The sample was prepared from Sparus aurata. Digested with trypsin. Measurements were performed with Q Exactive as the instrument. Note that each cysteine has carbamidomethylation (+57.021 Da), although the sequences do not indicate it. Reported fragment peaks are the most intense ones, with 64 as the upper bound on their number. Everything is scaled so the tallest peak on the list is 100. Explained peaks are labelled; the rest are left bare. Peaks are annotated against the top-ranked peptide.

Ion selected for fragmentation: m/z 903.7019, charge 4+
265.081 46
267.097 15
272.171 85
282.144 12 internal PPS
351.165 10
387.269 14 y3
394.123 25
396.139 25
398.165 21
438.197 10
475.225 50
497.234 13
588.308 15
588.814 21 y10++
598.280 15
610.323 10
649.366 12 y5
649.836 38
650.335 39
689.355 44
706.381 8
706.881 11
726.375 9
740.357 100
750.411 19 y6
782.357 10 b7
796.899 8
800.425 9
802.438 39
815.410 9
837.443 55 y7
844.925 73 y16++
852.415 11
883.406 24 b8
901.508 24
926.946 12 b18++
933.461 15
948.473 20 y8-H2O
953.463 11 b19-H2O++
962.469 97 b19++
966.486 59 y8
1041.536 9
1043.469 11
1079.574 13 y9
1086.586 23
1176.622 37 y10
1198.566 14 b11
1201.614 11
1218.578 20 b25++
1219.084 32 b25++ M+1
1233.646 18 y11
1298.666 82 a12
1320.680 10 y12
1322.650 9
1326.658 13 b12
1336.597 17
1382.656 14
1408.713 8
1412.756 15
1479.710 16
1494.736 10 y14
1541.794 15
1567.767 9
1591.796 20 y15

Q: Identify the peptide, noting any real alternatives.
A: KMEQHGATPAFKPPSSSAAPPSSSGPIESTFDVIR (0.99)

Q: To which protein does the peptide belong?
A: Hydroxysteroid dehydrogenase-like protein 2 (HSDL2, A0A671W370), residues 305 to 339.